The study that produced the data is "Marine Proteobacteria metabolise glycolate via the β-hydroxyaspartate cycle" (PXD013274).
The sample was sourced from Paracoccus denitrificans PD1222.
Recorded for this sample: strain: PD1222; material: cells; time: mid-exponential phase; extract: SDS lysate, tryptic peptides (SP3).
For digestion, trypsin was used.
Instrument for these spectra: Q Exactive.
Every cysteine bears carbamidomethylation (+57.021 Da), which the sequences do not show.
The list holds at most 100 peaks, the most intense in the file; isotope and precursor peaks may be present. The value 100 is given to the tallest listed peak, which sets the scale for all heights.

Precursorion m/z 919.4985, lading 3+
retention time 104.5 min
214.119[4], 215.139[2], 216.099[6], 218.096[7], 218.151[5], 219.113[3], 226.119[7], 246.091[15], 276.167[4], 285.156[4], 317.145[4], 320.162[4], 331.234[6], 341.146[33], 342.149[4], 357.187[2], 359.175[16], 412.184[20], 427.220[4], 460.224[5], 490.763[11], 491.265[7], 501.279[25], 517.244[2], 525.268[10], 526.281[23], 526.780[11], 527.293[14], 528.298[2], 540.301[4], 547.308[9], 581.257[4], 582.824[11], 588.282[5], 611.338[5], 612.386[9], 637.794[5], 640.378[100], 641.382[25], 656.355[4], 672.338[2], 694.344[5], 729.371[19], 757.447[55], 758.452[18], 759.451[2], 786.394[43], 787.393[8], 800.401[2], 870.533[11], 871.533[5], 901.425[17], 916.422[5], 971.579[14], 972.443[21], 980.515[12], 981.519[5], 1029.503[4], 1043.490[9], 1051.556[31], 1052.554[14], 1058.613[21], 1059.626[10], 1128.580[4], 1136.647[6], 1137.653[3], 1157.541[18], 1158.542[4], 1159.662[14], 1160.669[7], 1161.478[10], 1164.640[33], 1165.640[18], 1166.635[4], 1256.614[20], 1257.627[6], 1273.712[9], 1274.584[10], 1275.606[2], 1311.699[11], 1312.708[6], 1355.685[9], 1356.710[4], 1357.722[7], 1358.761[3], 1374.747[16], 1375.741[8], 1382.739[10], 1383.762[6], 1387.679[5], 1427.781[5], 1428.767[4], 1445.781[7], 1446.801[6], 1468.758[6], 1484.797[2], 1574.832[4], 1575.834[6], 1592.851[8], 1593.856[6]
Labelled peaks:
- 215.139: internal-TL
- 216.099: internal-TN
- 218.151: y(2)
- 219.113: internal-FA
- 226.119: internal-PQ
- 317.145: internal-TNT
- 320.162: internal-FAT
- 331.234: y(3)
- 341.146: internal-PQD
- 342.149: internal-PQD isotope
- 357.187: b(3)
- 412.184: internal-PQDA
- 427.220: internal-PISE
- 490.763: b(9)^2+
- 491.265: b(9)^2+ isotope
- 525.268: internal-PQDAI
- 526.281: b(10)^2+
- 526.780: b(10)^2+ isotope
- 527.293: b(5)
- 528.298: b(5) isotope
- 540.301: internal-PISEL
- 547.308: y(5)
- 582.824: b(11)^2+
- 611.338: internal-PISELA
- 612.386: a(6)
- 640.378: b(6)
- 641.382: b(6) isotope
- 656.355: b(12)^2+
- 672.338: internal-PQDAIF
- 757.447: y(7)
- 758.452: y(7) isotope
- 759.451: y(7) 2nd isotope
- 870.533: y(8)
- 871.533: y(8) isotope
- 971.579: y(9)
- 980.515: b(9)
- 981.519: b(9) isotope
- 1051.556: b(10)
- 1052.554: b(10) isotope
- 1058.613: y(10)
- 1059.626: y(10) isotope
- 1136.647: a(11)
- 1137.653: a(11) isotope
- 1159.662: y(11)
- 1160.669: y(11) isotope
- 1164.640: b(11)
- 1165.640: b(11) isotope
- 1166.635: b(11) 2nd isotope
- 1273.712: y(12)
- 1311.699: b(12)
- 1312.708: b(12) isotope
- 1357.722: y(13)-NH3
- 1374.747: y(13)
- 1375.741: y(13) isotope
- 1382.739: b(13)
- 1427.781: y(14)-H2O
- 1428.767: y(14)-NH3
- 1445.781: y(14)
- 1574.832: y(15)-H2O
- 1575.834: y(15)-NH3
- 1592.851: y(15)
- 1593.856: y(15) isotope
Likeliest peptide: RAEAVIPQDAIFATNTSTLPISELAK - 99%
Modified residues: none
Elemental formula: C122H202N32O40
Theoretical neutral mass: 2755.4756 Da
Mass error: -0.7 ppm
Matched intensity: 68%
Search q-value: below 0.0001
Organism: Paracoccus denitrificans
Observed mass: 2755.474 Da
Residues whose order the peaks leave open: R1-E3, A4-V5, P7-D9, P20-I21, S22-E23, A25-K26